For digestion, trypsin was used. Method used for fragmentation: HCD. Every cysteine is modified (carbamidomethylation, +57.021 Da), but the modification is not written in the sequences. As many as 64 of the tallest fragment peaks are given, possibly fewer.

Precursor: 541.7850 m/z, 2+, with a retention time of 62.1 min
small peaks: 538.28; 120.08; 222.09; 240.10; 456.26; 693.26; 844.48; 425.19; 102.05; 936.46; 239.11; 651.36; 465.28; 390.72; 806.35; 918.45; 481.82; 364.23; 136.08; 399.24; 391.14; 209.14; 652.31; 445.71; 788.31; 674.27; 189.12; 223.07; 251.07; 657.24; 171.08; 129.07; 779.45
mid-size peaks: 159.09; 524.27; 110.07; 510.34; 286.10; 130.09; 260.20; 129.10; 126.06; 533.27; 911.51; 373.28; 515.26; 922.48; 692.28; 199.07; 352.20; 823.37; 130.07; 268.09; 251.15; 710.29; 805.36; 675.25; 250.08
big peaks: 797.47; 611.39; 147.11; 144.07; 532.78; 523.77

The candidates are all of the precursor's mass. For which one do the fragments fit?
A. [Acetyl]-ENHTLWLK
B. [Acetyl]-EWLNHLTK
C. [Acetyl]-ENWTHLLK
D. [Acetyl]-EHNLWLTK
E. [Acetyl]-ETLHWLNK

The peptide is [Acetyl]-ENWTHLLK (C). Matched b and y ion counts: 9 for A, 4 for B, 13 for C, 4 for D and 4 for E.

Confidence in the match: 0.99
What each peak is:
102.05	imm(E)
110.07	imm(H)
129.10	y1-H2O
130.09	y1-NH3
144.07	a1
147.11	y1
159.09	imm(W)
239.11	internal TH
251.15	internal HL
260.20	y2
268.09	b2-H2O
286.10	b2
352.20	internal THL
364.23	internal HLL
373.28	y3
390.72	y6-NH3++
399.24	y6++
425.19	internal WTH
456.26	y7++
465.28	internal THLL
510.34	y4
532.78	prec-H2O++
533.27	prec-NH3++
538.28	internal WTHL
611.39	y5
692.28	b5-H2O
693.26	b5-NH3
710.29	b5
797.47	y6
805.36	b6-H2O
806.35	b6-NH3
823.37	b6
911.51	y7
918.45	b7-H2O
936.46	b7